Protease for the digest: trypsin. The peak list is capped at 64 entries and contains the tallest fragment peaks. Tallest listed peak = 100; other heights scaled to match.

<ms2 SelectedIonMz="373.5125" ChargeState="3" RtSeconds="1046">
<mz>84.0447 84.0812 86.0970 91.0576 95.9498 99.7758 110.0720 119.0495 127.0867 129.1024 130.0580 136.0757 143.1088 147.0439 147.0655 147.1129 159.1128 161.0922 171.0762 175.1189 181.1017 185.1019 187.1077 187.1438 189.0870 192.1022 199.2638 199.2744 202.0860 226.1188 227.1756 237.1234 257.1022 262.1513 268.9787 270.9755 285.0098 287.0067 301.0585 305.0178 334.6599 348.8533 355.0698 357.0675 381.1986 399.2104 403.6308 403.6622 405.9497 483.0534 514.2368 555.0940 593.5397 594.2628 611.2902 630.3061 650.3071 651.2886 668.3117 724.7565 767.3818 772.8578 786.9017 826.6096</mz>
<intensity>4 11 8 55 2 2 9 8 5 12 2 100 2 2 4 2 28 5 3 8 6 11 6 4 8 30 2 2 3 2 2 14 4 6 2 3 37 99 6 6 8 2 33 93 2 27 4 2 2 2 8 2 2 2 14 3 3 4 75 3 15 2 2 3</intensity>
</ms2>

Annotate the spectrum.
y1 (175.1189); y2 (262.1513); y3 (399.2104); y4 (514.2368); y5 (611.2902); y6 (668.3117); y6++ (334.6599); y7 (767.3818); y3-H2O (381.1986); y5-NH3 (594.2628); y6-H2O (650.3071); y6-NH3 (651.2886); a2 (237.1234); imm(H) (110.0720); imm(Y) (136.0757)

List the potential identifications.
- YTSVGPDHSR | 0.99

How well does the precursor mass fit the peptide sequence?
With a calculated m/z of 373.5124, the error comes to +0.4 ppm.

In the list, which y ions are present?
y1, y2, y3, y4, y5, y6 and y7.

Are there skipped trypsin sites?
It has none.

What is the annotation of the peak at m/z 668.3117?
The ion y6 accounts for m/z 668.3117: the last 6 residues (GPDHSR), charge 1+.